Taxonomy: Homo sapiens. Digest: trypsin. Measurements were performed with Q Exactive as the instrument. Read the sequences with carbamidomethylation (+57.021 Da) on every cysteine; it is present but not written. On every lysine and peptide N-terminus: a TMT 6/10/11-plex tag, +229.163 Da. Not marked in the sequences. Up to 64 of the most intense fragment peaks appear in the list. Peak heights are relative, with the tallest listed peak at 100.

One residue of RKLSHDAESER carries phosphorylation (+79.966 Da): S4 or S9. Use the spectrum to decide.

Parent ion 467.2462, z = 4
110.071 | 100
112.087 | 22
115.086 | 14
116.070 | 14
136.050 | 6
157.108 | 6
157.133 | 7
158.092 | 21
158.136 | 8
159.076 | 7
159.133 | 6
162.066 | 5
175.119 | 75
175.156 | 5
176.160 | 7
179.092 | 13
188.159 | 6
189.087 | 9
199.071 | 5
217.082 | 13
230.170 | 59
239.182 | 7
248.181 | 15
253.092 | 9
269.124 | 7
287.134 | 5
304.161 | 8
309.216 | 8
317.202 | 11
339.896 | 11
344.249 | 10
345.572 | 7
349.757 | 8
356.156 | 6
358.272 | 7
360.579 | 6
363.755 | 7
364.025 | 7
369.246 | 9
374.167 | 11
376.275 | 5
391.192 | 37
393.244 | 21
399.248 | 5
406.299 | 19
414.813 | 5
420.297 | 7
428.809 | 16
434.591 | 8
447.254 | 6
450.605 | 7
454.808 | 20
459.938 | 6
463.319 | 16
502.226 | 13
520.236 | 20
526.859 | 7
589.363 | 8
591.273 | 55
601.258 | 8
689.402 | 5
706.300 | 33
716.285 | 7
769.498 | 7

Result: site S4, RKLS[+79.9663]HDAESER. The fragment evidence, y3 at 391.192, y5 at 591.273 and y6 at 706.300, agrees with S4 but not with S9.

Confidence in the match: near certain, 99%
Peaks accounted for: 110.071 -> imm H, 175.119 -> y1, 230.170 -> tag ion, 591.273 -> y5, 391.192 -> y3, 706.300 -> y6, 112.087 -> imm R-NH3, 158.092 -> y1-NH3, 520.236 -> y4, 463.319 -> b4-H3PO4^2, 428.809 -> b3^2, 217.082 -> int ES, 502.226 -> y4-H2O, 374.167 -> y3-NH3, 189.087 -> int ES-CO, 253.092 -> int HD, 304.161 -> y2, 589.363 -> b6-H3PO4^2, 363.755 -> b2-NH3^2, 420.297 -> b3-NH3^2, 358.272 -> a1, 157.108 -> y1-H2O, 199.071 -> int ES-H2O, 287.134 -> y2-NH3, 689.402 -> b8-H3PO4^2